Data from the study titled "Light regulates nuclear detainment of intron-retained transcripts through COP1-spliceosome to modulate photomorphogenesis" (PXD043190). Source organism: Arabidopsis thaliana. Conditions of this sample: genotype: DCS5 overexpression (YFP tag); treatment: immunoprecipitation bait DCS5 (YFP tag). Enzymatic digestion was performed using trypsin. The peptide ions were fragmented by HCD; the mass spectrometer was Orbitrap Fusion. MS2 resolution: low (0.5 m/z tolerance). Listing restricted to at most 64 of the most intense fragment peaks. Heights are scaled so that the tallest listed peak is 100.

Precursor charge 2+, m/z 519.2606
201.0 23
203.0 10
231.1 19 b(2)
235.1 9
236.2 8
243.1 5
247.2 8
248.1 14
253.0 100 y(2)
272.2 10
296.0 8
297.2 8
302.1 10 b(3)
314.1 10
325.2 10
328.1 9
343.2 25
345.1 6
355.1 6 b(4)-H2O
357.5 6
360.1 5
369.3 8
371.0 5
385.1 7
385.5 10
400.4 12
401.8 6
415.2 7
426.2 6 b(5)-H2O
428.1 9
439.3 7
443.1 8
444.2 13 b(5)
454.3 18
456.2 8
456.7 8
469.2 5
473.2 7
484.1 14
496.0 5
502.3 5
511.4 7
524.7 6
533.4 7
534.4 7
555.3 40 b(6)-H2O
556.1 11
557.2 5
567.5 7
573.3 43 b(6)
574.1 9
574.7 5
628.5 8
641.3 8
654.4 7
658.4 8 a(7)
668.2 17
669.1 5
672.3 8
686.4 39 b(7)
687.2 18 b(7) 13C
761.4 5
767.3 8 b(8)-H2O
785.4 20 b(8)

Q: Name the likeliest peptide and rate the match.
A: TEAAAEIVFS - 99%

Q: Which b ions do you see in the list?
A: b2, b3, b5, b6, b7 and b8.

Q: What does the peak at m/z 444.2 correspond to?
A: The ion b(5) gives the peak at m/z 444.2; it corresponds to the first 5 residues (TEAAA), charge 1+.